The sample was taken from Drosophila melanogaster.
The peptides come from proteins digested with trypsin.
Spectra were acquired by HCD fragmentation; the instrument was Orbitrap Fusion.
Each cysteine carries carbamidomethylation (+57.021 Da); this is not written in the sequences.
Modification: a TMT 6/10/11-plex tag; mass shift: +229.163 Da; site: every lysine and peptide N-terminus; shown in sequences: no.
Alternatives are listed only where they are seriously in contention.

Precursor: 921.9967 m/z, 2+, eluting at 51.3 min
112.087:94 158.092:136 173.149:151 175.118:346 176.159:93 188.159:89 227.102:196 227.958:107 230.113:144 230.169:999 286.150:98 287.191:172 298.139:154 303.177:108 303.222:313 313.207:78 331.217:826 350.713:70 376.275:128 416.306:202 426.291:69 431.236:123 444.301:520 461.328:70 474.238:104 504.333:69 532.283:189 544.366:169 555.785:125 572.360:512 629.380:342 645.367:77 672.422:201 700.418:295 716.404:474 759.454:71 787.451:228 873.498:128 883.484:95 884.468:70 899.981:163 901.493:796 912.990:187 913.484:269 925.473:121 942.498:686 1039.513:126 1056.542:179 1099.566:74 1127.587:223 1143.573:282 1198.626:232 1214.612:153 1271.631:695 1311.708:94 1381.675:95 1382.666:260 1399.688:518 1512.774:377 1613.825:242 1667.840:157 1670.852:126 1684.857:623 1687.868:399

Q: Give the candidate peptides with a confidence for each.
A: {"TLQGASNPEALTQAGR": "confident, 99%"}

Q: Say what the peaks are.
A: 112.087 imm R-NH3, 158.092 y1-NH3, 175.118 y1, 227.102 int PE, 230.113 int TQ, 230.169 intact tag, 286.150 y3-NH3, 298.139 int PEA, 303.177 y3, 303.222 a1, 331.217 b1, 416.306 a2, 426.291 b2-H2O, 431.236 y4, 444.301 b2, 532.283 y5, 544.366 a3, 572.360 b3, 629.380 b4, 645.367 y6, 672.422 a5, 700.418 b5, 716.404 y7, 759.454 a6, 787.451 b6, 873.498 a7, 883.484 b7-H2O, 884.468 b7-NH3, 901.493 b7, 912.990 precursor-H2O++, 913.484 precursor-NH3++, 925.473 y9-NH3, 942.498 y9, 1039.513 y10-NH3, 1056.542 y10, 1127.587 b9, 1143.573 y11, 1198.626 b10, 1214.612 y12, 1271.631 y13, 1311.708 b11, 1381.675 y14-H2O, 1382.666 y14-NH3, 1399.688 y14, 1512.774 y15